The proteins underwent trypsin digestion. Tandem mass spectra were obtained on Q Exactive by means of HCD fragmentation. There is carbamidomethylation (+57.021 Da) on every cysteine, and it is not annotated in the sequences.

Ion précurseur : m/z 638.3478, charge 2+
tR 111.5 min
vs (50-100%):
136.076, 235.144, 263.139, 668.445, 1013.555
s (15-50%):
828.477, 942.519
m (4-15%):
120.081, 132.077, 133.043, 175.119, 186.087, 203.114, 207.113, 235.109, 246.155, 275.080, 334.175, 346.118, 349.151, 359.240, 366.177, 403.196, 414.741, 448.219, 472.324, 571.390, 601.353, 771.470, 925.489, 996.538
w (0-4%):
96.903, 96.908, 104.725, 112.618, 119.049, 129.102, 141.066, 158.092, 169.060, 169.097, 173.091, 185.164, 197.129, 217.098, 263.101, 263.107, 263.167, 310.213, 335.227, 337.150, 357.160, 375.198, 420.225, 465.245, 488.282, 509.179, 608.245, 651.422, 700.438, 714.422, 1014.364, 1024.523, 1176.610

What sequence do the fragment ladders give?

With m/z 638.3478 and charge 2+, the precursor has a neutral mass of 1274.681 Da.

y series, reading in from the C-terminus, initial value water plus a proton (19.018):
y1 175.119: +156.101 = R
y2 246.155: +71.036 = A
y3 359.240: +113.085 = L/I
y4 472.324: +113.084 = L/I
y5 571.390: +99.066 = V
y6 668.445: +97.055 = P
y7 828.477: +160.032 = C(+57.02)
y8 942.519: +114.042 = N
y9 1013.555: +71.036 = A
y10 1176.610: +163.055 = Y
Delta (MH+ - last y): 99.08 = V

b ladder from the N-terminus, baseline proton = 1.007:
b2 263.139: +262.132 = possibly V + Y (order not shown)
b3 334.175: +71.036 = A
b4 448.219: +114.044 = N
b5 608.245: +160.026 = C(+57.02)

The peptide comes out as VYANCPVLLAR, calculated mass 1274.681 Da. The masses do not tell L from I, so that choice is not read from the ladders.

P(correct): 0.99
Interpreted peaks: 133.043 = imm C(cam), 136.076 = imm Y, 158.092 = y1-NH3, 175.119 = y1, 186.087 = int AN, 197.129 = int PV, 207.113 = int YA-CO, 235.109 = int YA, 235.144 = a2, 246.155 = y2, 263.139 = b2, 275.080 = int NC, 310.213 = int PVL, 334.175 = b3, 346.118 = int ANC, 349.151 = int YAN, 357.160 = int CPV, 359.240 = y3, 414.741 = y7++, 420.225 = a4, 448.219 = b4, 472.324 = y4, 509.179 = int YANC, 571.390 = y5, 608.245 = b5, 651.422 = y6-NH3, 668.445 = y6, 828.477 = y7, 925.489 = y8-NH3, 942.519 = y8, 1013.555 = y9, 1176.610 = y10